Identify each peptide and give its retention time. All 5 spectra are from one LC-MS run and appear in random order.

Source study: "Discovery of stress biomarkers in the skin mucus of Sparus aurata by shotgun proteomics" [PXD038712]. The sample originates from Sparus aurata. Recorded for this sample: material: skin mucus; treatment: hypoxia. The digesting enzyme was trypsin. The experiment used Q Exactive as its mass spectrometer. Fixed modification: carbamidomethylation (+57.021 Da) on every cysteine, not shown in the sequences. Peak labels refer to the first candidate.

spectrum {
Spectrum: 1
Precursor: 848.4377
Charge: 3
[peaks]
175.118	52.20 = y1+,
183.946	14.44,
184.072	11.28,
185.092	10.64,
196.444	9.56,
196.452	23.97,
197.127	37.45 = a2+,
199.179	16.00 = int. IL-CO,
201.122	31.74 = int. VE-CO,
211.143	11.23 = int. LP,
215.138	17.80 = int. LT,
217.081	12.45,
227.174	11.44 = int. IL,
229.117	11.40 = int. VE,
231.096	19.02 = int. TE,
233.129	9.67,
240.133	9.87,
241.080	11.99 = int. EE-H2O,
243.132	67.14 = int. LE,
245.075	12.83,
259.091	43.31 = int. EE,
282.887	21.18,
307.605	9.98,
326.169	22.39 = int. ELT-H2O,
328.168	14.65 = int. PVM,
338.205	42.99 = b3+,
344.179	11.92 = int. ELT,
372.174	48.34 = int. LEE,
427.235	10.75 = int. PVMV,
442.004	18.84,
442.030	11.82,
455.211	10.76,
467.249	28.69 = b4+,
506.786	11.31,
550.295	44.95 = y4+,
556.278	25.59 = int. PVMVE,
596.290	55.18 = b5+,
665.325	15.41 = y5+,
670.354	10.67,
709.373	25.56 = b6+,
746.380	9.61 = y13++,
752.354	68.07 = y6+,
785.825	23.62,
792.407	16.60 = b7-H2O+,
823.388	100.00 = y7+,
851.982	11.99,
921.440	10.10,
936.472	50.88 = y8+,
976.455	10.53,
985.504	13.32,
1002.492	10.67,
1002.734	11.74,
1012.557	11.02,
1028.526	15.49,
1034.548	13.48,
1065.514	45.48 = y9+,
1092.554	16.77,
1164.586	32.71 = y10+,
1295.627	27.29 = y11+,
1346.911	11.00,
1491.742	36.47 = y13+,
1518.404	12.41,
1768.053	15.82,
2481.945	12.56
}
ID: [-17.0265]-QILEELTELPVMVELASDFLDR
Probability correct: 99%
Other candidates: -
Recorded at 159.2 min

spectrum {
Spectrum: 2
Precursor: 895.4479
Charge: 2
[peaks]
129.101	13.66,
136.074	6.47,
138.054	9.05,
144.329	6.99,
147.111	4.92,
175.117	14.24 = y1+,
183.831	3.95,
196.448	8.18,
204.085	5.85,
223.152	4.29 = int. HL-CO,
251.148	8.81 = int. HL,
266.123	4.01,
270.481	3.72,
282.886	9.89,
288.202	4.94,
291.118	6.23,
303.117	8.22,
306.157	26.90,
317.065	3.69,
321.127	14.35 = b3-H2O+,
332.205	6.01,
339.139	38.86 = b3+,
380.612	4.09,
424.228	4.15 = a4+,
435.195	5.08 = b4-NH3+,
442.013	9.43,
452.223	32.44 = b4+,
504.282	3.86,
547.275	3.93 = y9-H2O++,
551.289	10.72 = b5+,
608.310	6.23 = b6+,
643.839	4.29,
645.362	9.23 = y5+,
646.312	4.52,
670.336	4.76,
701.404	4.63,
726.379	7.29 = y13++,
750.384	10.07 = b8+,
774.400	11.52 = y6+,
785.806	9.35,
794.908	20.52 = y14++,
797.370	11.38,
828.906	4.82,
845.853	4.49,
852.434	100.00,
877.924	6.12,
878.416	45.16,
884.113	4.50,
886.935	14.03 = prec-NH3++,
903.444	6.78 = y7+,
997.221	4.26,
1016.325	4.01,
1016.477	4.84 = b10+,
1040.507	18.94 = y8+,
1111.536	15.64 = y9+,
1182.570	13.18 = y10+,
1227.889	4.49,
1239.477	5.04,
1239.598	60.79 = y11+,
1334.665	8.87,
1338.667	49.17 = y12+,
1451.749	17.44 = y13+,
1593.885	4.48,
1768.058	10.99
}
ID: NSHLVGAAHEELQQTR
Probability correct: 99%
Other candidates: -
Recorded at 44.8 min

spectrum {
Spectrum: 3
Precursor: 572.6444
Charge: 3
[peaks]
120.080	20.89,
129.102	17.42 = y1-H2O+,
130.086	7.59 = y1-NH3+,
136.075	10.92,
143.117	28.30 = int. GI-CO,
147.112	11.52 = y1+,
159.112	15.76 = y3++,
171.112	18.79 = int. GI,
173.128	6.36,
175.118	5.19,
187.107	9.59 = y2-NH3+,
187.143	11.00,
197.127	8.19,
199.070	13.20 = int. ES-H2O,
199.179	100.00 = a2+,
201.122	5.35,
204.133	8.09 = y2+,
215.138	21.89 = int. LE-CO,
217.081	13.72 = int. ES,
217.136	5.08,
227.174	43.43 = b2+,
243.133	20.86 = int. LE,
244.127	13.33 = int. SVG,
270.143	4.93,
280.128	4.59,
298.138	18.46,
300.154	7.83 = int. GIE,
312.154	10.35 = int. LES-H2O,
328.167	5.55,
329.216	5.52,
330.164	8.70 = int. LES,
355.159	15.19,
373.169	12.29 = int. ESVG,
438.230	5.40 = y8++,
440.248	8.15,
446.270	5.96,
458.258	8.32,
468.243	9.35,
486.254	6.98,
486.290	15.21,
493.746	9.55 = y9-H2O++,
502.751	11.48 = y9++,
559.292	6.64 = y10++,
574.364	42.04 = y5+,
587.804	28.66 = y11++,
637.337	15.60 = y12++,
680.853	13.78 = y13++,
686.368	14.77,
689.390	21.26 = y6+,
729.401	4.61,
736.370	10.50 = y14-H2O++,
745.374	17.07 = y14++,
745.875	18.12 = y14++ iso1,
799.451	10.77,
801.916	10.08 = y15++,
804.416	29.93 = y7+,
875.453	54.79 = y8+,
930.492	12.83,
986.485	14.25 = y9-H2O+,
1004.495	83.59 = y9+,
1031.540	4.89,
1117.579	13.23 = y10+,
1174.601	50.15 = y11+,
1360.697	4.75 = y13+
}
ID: ILESVGIEADDTRLGK
Probability correct: 99%
Other candidates: -
Recorded at 74.3 min

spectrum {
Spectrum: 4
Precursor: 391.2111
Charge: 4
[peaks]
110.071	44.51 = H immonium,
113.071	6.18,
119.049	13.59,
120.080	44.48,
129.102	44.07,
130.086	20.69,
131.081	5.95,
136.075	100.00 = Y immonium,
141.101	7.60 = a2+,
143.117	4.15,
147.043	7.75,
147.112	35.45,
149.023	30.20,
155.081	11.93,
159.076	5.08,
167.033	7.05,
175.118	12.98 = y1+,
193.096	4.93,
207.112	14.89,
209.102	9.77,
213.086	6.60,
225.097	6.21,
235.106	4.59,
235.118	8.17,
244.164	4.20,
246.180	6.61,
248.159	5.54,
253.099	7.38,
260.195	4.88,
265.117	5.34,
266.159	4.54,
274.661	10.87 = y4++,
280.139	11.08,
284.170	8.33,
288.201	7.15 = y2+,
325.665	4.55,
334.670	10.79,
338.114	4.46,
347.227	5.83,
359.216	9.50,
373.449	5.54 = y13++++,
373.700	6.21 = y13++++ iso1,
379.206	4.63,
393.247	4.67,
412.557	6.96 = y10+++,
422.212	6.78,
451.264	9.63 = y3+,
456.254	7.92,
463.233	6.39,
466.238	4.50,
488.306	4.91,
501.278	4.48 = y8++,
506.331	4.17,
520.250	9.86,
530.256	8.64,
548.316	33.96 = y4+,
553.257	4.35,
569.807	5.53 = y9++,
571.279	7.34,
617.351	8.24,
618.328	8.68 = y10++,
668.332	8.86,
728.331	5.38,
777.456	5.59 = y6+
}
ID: APGTPHSHTKPYIR
Probability correct: 99%
Other candidates: -
Recorded at 35.8 min

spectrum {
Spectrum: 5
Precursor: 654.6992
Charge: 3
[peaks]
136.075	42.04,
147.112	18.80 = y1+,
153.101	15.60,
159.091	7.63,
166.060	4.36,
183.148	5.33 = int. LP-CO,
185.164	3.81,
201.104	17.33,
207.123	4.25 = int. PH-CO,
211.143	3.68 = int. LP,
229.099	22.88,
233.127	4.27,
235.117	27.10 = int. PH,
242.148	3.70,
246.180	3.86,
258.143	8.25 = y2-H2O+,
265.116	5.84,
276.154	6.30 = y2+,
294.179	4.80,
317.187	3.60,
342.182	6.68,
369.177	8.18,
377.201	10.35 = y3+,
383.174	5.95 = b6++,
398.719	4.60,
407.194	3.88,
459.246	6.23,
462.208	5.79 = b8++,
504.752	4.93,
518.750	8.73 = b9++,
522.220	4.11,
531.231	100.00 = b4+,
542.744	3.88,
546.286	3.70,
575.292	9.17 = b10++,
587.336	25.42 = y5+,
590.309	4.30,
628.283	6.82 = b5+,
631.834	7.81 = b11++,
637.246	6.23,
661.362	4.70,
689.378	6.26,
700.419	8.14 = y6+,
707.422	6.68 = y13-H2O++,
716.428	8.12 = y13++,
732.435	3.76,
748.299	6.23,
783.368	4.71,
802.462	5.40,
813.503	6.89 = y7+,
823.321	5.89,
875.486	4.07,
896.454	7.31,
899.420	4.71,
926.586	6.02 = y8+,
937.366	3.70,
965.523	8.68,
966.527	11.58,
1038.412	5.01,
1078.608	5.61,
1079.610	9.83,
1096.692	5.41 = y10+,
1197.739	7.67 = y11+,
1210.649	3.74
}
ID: CRVDPHTGLLLLPITEK
Probability correct: 99%
Other candidates: -
Probable co-eluting peptide: YPIEHGIITNWDDMEK (3+, m/z 654.31): y3+ 407.194, y4+ 522.220, y5+ 637.246, y6+ 823.321, y7+ 937.366, y8+ 1038.412
Recorded at 116.2 min